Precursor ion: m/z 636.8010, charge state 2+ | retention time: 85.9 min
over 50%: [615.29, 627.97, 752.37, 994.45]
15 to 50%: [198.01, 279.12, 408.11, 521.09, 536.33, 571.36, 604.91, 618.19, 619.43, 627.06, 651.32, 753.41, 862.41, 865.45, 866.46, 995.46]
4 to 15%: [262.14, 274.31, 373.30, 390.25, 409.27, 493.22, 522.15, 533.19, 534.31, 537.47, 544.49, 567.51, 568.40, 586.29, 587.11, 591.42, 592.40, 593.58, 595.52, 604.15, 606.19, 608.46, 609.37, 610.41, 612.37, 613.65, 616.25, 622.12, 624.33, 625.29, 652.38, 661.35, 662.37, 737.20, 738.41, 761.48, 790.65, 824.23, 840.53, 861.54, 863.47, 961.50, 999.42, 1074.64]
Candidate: MM[Oxidation]EITDYVVR
Reliability: good
Not ruled out: M[Oxidation]MEITDYVVR (speculative)
PTMs: oxidation on M2
Molecular formula: C54H89N13O18S2
Calculated mass: 1271.5890 Da
Explained intensity: 57%
Backbone bonds with an ion: 8 of 9
Observed mass: 1271.587 Da
Order not fixed by the main ion series: V9-R10
Ions assigned, taking the likeliest candidate: 274.31 y2, 279.12 b2, 373.30 y3, 408.11 b3, 409.27 b3 isotope, 493.22 a4, 521.09 b4, 522.15 b4 isotope, 536.33 y4, 571.36 y9++, 604.15 b5-H2O, 622.12 b5, 627.97 precursor-H2O++, 651.32 y5, 652.38 y5 isotope, 737.20 b6, 752.37 y6, 753.41 y6 isotope, 865.45 y7, 866.46 y7 isotope, 994.45 y8, 995.46 y8 isotope, 999.42 b8

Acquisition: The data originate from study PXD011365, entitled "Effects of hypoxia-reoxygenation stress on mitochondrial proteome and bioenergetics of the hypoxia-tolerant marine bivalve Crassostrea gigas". Organism: Magallana gigas. The sample was digested using trypsin. Fragmentation was carried out by CID. Expect fragment mass errors of up to 0.5 m/z.